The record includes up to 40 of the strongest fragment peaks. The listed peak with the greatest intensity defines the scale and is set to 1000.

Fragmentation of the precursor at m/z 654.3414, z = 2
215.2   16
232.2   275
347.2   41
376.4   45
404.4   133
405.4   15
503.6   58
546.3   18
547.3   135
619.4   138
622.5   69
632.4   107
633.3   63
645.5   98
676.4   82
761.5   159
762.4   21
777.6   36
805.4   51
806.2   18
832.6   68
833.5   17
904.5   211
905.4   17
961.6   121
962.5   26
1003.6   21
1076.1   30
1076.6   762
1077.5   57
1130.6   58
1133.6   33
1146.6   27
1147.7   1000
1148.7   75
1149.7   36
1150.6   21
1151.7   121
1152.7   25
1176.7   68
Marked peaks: 632.4 = y(5) | 761.5 = y(6) | 547.3 = b(2) | 676.4 = b(3) | 1133.6 = b(7) | 645.5 = precursor-H2O^2 | 762.4 = y(6)+i
Matches:
* (+304.21)-ELEQEAER (85%)
Calculated monoisotopic mass: 1306.6689 Da | Mass error: -0.5 ppm | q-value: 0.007 | Measured neutral mass: 1306.668 Da

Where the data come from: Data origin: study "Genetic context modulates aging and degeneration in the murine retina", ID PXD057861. In terms of species, the sample is from Mus musculus. Protein digestion was performed with trypsin. The measurements used Orbitrap Eclipse as the mass spectrometer and CID for fragmentation. MS2 resolution: low (0.5 m/z tolerance).